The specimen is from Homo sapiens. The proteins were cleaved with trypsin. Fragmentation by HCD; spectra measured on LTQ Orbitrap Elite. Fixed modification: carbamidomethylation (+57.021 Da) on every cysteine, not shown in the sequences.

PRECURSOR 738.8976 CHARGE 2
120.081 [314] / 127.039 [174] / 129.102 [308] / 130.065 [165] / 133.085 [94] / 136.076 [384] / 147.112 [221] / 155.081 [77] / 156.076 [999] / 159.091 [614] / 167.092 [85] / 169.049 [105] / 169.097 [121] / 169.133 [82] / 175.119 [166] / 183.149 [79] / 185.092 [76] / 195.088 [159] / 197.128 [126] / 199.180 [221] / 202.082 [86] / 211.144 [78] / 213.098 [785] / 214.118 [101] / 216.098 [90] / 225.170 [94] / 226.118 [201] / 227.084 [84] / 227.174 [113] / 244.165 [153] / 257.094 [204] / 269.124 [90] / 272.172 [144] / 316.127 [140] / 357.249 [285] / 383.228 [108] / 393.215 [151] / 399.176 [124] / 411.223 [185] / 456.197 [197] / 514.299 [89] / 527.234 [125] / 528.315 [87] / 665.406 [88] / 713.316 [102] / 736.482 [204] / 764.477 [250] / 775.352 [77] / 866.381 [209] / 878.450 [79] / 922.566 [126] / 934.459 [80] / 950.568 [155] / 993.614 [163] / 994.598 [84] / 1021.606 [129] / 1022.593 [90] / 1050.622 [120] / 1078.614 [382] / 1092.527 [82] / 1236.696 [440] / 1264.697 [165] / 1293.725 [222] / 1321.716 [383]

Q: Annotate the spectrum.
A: y1 at 156.08, imm W at 159.09, y2-H2O at 195.09, y2 at 213.10, y3 at 399.18, y4 at 456.20, y5 at 527.23, b6 at 665.41, y6 at 713.32, a7 at 736.48, b7 at 764.48, a8 at 922.57, b8 at 950.57, b9 at 1021.61, a10 at 1050.62, b10 at 1078.61, a11 at 1236.70, b11 at 1264.70, a12 at 1293.73, b12 at 1321.72

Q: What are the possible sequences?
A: RIPVQAVWAGWGH
Reliability: secure, 99%

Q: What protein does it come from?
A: Acetyl-CoA carboxylase 1 (ACACA, Q13085), residues 199 to 211 (not unique: other genes encoding it, 1).

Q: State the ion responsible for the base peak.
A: Ion: y1. m/z: 156.076. Corresponds to the last residue (H), charge 1+.